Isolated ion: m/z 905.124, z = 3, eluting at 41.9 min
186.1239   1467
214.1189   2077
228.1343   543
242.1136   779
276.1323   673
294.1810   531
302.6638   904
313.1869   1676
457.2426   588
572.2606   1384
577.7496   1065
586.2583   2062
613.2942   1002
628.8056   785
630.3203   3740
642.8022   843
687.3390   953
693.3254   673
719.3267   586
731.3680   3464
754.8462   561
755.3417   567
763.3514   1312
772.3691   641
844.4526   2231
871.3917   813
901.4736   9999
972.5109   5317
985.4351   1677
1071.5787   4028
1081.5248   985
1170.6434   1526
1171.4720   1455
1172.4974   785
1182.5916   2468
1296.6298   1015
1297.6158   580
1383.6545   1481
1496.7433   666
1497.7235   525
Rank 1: FQQQHMANWITSAVVAGITPTQER (0.99)
Mods: none | Formula: C119H185N35O36S | Calculated monoisotopic mass: 2712.3442 Da | Intensity explained: 64% | Bonds covered: 13 of 23 | Observed mass: 2712.350 Da
Annotation: internal-VAG = 228.13, b2 = 276.13, b9-17^2 = 577.75, b9^2 = 586.26, y5-17 = 613.29, y5 = 630.32, b10^2 = 642.80, b11^2 = 693.33, y6 = 731.37, b13-18^2 = 763.35, y7 = 844.45, b7 = 871.39, y8 = 901.47, y9 = 972.51, b8 = 985.44, y10 = 1071.58, y11 = 1170.64

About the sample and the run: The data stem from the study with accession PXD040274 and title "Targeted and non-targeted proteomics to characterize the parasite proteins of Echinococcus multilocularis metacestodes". Taxon: Echinococcus multilocularis. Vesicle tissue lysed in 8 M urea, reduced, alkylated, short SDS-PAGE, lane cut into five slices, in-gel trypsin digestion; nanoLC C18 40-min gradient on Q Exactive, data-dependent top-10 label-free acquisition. Sample details: material: metacestode vesicle tissue; method: nanoLC C18, Q Exactive, data-dependent label-free. Proteins were digested with trypsin. The fragmentation method was HCD.